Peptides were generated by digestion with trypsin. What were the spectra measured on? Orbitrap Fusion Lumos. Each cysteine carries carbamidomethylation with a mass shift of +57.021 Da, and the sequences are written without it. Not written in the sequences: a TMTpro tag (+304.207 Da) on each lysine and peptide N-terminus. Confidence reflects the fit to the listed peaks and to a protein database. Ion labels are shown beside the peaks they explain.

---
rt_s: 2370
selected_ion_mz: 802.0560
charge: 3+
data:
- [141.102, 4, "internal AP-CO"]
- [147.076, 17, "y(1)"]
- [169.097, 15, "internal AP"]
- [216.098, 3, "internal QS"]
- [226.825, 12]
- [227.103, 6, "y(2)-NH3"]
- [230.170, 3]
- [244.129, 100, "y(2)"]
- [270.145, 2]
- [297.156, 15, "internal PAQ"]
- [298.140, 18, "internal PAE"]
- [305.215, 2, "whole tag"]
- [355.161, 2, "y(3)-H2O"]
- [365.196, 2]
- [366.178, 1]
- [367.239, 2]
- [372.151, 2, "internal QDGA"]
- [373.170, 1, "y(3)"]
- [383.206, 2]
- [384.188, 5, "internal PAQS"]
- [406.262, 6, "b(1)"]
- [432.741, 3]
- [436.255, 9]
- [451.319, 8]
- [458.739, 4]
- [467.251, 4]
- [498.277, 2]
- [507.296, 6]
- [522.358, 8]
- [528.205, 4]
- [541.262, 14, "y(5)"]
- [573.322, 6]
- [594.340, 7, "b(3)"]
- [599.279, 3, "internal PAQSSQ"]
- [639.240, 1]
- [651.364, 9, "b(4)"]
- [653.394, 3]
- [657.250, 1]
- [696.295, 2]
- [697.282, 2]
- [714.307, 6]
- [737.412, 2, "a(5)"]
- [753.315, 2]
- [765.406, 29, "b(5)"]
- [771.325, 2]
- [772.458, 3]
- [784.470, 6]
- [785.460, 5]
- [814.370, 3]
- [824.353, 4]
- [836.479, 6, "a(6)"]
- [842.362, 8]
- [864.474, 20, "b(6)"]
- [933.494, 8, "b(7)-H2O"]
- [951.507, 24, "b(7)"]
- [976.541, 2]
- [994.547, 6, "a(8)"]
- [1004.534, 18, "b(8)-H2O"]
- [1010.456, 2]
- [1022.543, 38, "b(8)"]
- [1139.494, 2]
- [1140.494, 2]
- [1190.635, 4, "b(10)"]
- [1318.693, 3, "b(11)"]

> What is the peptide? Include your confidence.
TTSGNVSAPAQSSQDGAPAEPQ (near certain, 99%)

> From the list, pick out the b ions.
b1, b3, b4, b5, b6, b7, b8, b10 and b11.

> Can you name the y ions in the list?
y1, y2, y3 and y5.